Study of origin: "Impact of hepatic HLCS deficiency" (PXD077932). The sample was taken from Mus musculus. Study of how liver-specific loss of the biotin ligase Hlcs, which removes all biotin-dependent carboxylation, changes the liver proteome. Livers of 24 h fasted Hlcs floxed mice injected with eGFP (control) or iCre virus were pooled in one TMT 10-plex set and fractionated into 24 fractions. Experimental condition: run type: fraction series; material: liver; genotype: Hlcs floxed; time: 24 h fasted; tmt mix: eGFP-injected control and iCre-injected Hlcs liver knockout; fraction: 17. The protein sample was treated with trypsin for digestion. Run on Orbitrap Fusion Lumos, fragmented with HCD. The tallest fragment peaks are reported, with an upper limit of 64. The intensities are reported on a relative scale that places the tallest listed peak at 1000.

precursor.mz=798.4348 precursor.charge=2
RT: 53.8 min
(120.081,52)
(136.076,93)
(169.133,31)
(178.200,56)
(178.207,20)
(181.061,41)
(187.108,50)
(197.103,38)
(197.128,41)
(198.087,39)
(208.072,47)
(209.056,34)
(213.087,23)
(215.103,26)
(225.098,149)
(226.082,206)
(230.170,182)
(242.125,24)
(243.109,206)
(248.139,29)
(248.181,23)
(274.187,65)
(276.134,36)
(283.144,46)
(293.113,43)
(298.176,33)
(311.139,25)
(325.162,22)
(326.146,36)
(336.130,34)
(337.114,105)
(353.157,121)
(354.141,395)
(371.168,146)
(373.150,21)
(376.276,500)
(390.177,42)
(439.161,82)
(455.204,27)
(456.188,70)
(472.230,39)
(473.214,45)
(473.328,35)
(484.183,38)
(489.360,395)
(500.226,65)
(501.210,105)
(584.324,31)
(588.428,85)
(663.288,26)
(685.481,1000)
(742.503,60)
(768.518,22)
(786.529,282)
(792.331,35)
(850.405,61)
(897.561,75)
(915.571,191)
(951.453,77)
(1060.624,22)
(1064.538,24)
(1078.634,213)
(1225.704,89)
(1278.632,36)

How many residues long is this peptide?
Residue count: 11.

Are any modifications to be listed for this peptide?
Yes, modified as follows: a TMT 6/10/11-plex tag on K11.

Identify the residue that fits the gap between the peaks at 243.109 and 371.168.
Spacing 128.059 -> glutamine (Q), residue mass 128.059.

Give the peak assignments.
376.276 y1, 489.360 y2, 588.428 y3, 685.481 y4, 786.529 y5, 915.571 y6, 1078.634 y7, 1225.704 y8, 243.109 b2, 371.168 b3, 768.518 y5-H2O, 897.561 y6-H2O, 1060.624 y7-H2O, 225.098 b2-H2O, 226.082 b2-NH3, 353.157 b3-H2O, 354.141 b3-NH3, 500.226 b4-H2O, 501.210 b4-NH3, 663.288 b5-H2O, 792.331 b6-H2O, 169.133 PV-CO internal, 197.128 PV internal, 248.139 QF-CO internal, 276.134 QF internal, 283.144 FY-CO internal, 293.113 YE internal, 298.176 TPV internal, 311.139 FY internal, 390.177 NQF internal, 120.081 F immonium, 136.076 Y immonium, 230.170 whole tag

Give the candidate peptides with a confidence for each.
* QNQFYETPVIK(tmt) (99%)

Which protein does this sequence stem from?
Heterogeneous nuclear ribonucleoprotein U-like protein 1 (Hnrnpul1, Q8VDM6), residues 107 to 117.